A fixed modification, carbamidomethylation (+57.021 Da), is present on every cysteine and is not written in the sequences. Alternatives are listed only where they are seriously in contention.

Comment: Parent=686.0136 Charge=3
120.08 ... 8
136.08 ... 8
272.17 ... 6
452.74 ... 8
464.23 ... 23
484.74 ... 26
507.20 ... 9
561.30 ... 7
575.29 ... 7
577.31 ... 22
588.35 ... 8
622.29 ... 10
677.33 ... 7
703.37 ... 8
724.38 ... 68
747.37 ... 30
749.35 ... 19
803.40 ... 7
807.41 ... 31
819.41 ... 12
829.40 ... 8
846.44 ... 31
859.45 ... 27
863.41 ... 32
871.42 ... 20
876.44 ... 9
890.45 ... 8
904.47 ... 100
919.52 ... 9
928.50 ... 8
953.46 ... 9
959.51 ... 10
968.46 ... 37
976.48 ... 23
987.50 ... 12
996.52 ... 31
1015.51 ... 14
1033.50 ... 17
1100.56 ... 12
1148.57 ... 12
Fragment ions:
464.23 y3+ +AW[Dioxidation]R
577.31 y4+ +L
724.38 y5+ +F
871.42 y6+ +M[Oxidation]
968.46 y7+ +P
484.74 y7++
747.37 b6+
846.44 b7+ +V
807.41 y6-CH4SO+
904.47 y7-CH4SO+
452.74 y7-CH4SO++
829.40 b7-NH3+
120.08 F immonium
Shortlist:
* LKDFENVLEPM[Oxidation]FLAW[Dioxidation]R 0.85
Elemental formula: C95H142N22O27S
Calculated mass: 2055.0135 Da
Explained intensity: 55%
Protein: assimilatory sulfite reductase (ferredoxin) (PPAR00522_LOCUS3157, A0A7S0UMK6)
Precursor neutral mass: 2055.019 Da
Residues the ladder does not order: L1-N6, L8-E9, A14-R16

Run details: Biological source: Polytomella sp. SAG 198.80. Experimental condition: strain: SAG 198.80; material: cells; medium: HBP medium with butyrate (1 gC/L); time: exponential growth phase. The protease used was trypsin. Measurements were performed with Q Exactive HF as the instrument.